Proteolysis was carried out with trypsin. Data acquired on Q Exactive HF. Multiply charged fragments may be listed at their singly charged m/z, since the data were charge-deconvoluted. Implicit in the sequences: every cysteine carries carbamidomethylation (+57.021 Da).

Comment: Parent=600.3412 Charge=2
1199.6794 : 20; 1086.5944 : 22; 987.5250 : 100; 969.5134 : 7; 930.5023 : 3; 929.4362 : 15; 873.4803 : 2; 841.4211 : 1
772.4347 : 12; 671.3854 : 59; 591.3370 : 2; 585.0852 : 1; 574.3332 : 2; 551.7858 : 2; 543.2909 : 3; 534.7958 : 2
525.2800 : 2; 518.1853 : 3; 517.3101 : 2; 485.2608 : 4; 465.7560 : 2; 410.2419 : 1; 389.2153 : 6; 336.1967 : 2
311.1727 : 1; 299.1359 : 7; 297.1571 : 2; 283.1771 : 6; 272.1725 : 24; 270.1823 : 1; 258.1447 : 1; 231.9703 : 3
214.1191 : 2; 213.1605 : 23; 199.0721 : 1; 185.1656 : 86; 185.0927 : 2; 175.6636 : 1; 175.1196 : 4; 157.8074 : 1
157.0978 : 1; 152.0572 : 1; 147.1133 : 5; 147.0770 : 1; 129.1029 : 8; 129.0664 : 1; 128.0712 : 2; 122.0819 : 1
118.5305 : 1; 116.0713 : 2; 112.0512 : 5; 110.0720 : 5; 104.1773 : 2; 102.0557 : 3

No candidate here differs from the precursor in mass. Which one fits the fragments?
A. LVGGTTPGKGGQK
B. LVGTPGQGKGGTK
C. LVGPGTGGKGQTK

A - LVGGTTPGKGGQK.

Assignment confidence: 99%
Peak annotations:
  129.1029 y1-H2O
  147.1133 y1
  157.0978 internal VG
  185.1656 a2
  213.1605 b2
  214.1191 internal VGG
  258.1447 y2-NH3
  270.1823 b3
  283.1771 internal PGK
  336.1967 y7++
  389.2153 y4
  410.2419 b5-H2O
  465.7560 y10++
  485.2608 y11-H2O++
  517.3101 y5
  525.2800 internal PGKGGQ
  534.7958 y12-H2O++
  574.3332 y6
  591.3370 precursor-H2O++
  671.3854 y7
  772.4347 y8
  873.4803 y9
  930.5023 y10
  969.5134 y11-H2O
  987.5250 y11
  1086.5944 y12
  1199.6794 precursor